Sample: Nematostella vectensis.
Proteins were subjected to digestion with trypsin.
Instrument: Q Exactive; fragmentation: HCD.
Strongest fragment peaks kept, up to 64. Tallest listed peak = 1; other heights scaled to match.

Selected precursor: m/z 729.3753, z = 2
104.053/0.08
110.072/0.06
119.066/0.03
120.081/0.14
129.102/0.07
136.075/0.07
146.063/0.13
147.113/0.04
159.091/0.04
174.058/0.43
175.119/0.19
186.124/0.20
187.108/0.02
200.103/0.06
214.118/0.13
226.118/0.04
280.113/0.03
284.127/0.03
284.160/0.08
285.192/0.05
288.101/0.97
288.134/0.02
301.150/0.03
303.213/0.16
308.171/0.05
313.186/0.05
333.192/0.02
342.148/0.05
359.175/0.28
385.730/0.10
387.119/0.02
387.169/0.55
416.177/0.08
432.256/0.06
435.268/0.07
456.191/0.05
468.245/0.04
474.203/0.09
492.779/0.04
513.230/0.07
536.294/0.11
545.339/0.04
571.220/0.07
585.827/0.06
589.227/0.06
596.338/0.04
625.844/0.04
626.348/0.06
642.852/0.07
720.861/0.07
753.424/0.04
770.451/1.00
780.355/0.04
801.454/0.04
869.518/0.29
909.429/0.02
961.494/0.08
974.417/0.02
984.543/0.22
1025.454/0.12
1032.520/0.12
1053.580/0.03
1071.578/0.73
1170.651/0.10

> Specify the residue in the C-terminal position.
The residue is arginine (R).

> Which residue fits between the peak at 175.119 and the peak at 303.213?
Peak-to-peak difference 128.094; matches lysine (K), residue mass 128.095.

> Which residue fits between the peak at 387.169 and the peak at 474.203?
Peak-to-peak difference 87.034; matches serine (S), residue mass 87.032.

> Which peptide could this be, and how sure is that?
(+42.01)-MNVSDVPQLEKR (99%)

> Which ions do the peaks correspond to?
y1 (175.119), y2 (303.213), y3 (432.256), y4 (545.339), y6 (770.451), y6++ (385.730), y7 (869.518), y7++ (435.268), y8 (984.543), y8++ (492.779), y9 (1071.578), y9++ (536.294), y10 (1170.651), y10++ (585.827), y11++ (642.852), b1 (174.058), b2 (288.101), b3 (387.169), b4 (474.203), b5 (589.227), y6-NH3 (753.424), y9-H2O (1053.580), b4-H2O (456.191), b5-H2O (571.220), a1 (146.063), a3 (359.175), precursor-NH3++ (720.861), internal NV-CO (186.124), internal VS (187.108), internal NV (214.118), internal PQ (226.118), internal NVS (301.150), internal NVSD (416.177), internal PQLE (468.245), internal PQLEK (596.338), imm(M) (104.053)